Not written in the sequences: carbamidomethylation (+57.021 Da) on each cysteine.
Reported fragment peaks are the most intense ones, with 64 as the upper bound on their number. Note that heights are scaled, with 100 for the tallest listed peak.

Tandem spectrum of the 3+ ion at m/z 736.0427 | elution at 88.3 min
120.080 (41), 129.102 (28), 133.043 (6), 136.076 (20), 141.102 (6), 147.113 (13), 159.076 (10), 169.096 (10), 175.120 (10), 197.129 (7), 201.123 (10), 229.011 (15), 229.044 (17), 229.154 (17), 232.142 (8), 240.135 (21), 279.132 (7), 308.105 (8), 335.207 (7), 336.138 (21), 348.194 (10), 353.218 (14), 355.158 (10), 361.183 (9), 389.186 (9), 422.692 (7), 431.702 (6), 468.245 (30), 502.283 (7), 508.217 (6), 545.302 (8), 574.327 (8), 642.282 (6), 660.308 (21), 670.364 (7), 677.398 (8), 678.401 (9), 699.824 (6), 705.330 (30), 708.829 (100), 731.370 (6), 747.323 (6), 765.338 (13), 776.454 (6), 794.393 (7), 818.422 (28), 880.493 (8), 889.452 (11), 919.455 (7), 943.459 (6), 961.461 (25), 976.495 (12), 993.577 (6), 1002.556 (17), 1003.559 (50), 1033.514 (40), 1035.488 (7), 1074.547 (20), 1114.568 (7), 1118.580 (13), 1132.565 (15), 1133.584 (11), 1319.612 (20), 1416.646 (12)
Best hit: GYKGEETPVIVGSALCALEGR
Certainty: 99%
Next best: none in contention
Chemical formula: C95H156N26O32S
Calculated monoisotopic mass: 2205.1100 Da
Matched intensity: 31%
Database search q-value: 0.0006
Protein match: Elongation factor Tu, mitochondrial (TUFM, P49411)
Protein positions: 210-230
Protein's organism: Homo sapiens
Residues the ladder does not order: G1-T7, A17-L18
Fragment ions: 133.04 Imm-C(cam), 136.08 Imm-Y, 175.12 y(1)+, 232.14 y(2)+, 361.18 y(3)+, 389.19 b(4)-NH3+, 422.69 b(8)-H2O++, 431.70 b(8)++, 545.30 y(5)+, 705.33 y(6)+, 747.32 b(7)-H2O+, 765.34 b(7)+, 818.42 y(7)+, 889.45 y(8)+, 943.46 b(9)-H2O+, 961.46 b(9)+, 976.50 y(9)+, 1033.51 y(10)+, 1074.55 b(10)+, 1114.57 y(11)-H2O+, 1132.57 y(11)+

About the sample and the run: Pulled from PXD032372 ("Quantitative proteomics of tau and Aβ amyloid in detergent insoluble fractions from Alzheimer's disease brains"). The sample was sourced from Homo sapiens. Conditions of this sample: material: frontal cortex; clinical group: Alzheimer's disease. Protease for the digest: trypsin. The spectra come from Orbitrap Eclipse, and fragmentation was by HCD.